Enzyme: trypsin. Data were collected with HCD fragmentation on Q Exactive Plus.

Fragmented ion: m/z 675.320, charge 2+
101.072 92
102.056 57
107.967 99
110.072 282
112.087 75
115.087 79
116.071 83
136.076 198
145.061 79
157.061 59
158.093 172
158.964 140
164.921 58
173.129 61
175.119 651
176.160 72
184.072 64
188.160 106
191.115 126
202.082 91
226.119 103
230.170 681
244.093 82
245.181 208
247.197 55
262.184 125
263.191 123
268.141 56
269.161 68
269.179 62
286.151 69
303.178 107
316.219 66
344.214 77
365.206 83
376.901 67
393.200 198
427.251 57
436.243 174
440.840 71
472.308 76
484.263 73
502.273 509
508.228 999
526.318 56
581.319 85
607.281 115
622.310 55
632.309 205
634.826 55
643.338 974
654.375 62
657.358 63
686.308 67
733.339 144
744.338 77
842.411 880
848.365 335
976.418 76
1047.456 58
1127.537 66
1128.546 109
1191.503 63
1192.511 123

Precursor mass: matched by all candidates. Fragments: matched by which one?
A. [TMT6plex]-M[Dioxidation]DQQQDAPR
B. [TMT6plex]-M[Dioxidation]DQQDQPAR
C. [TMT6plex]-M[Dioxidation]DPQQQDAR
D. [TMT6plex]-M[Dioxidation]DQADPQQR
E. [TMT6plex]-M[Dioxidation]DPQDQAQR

E
Count the b and y ions that match: 4 for A, 4 for B, 5 for C, 6 for D and 10 for E.

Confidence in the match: fairly confident
Peak labels: 101.072 -> immonium Q | 112.087 -> immonium R-NH3 | 158.093 -> y1-NH3 | 175.119 -> y1 | 226.119 -> internal-PQ | 230.170 -> tag ion | 244.093 -> internal-QD | 286.151 -> y2-NH3 | 303.178 -> y2 | 365.206 -> a1 | 393.200 -> b1 | 484.263 -> y4-H2O | 502.273 -> y4 | 508.228 -> b2 | 733.339 -> b4 | 842.411 -> y7 | 848.365 -> b5 | 976.418 -> b6 | 1047.456 -> b7